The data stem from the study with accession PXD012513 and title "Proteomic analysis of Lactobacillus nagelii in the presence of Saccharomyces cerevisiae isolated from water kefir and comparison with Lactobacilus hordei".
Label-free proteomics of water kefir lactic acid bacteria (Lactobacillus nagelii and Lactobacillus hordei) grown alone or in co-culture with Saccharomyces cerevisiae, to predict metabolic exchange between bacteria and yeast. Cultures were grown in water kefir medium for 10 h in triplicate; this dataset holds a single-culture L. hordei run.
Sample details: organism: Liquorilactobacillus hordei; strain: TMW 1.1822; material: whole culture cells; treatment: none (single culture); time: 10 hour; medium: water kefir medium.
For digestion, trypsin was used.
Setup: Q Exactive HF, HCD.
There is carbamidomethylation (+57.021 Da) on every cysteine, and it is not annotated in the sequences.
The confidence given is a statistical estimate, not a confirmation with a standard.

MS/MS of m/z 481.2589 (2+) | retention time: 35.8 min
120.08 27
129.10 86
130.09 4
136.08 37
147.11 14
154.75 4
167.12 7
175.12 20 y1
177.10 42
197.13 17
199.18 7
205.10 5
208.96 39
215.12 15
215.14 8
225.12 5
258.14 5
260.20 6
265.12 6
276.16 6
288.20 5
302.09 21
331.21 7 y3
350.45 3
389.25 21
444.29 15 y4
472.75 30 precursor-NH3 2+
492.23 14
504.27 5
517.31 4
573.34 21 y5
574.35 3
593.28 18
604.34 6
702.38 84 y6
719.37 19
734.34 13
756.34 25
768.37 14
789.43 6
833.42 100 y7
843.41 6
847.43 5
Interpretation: KMEELGVR
Confidence: 99%
Molecular formula: C40H72N12O13S; Theoretical neutral mass: 960.5063 Da; Error: -3.1 ppm; Backbone bonds with an ion: 6 of 7; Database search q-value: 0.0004; Protein: Fructosamine deglycase (BSQ49_12370, A0A3Q8CB36); Residues: 105-112; Measured neutral mass: 960.503 Da; Order not fixed by the main ion series: G6-V7
Likely co-fragmented peptide: ELDSQTIR, 2+, precursor 481.25. Ions: 288.20 = y2, 389.25 = y3, 517.31 = y4, 604.34 = y5, 719.37 = y6